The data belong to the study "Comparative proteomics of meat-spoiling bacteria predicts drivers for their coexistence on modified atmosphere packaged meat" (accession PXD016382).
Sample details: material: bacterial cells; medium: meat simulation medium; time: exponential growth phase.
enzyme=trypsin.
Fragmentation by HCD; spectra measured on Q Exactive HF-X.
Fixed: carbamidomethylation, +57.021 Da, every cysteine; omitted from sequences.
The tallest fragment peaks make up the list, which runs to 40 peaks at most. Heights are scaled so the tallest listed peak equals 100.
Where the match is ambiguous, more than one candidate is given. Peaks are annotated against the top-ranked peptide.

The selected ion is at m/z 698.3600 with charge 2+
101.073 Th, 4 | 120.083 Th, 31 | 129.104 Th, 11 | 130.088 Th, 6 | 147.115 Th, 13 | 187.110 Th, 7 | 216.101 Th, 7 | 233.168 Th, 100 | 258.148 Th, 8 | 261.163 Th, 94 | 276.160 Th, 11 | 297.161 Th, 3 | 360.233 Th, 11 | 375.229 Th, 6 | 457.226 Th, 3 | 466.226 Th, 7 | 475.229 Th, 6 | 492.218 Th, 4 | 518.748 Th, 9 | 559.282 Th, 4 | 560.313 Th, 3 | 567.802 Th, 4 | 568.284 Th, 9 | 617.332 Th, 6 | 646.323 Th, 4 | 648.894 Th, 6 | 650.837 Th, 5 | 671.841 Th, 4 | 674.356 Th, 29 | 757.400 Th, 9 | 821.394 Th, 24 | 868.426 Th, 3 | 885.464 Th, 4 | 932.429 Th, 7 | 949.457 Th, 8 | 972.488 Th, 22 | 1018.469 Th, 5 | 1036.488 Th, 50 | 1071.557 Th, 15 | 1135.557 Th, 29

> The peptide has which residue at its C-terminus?
Lysine (K).

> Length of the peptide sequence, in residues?
13 residues long.

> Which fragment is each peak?
147.115 y1 +K, 276.160 y2 +E, 375.229 y3 +V, 560.313 y5 +GQ, 617.332 y6 +G, 674.356 y7 +G, 821.394 y8 +M[+15.9949], 949.457 y9 +Q, 475.229 y9++, 1036.488 y10 +S, 518.748 y10++, 1135.557 y11 +V, 568.284 y11++, 261.163 b2 +FI, 360.233 b3 +V, 129.104 y1-H2O, 130.088 y1-NH3, 258.148 y2-H2O, 757.400 y8-CH4SO, 932.429 y9-NH3, 466.226 y9-H2O++, 972.488 y10-CH4SO, 1018.469 y10-H2O, 1071.557 y11-CH4SO, 559.282 y11-H2O++, 233.168 a2, 187.110 internal VS, 216.101 internal SQ, 101.073 imm. Q, 120.083 imm. F

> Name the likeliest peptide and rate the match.
FIVSQM[+15.9949]GGGQVEK
Estimated probability: 0.99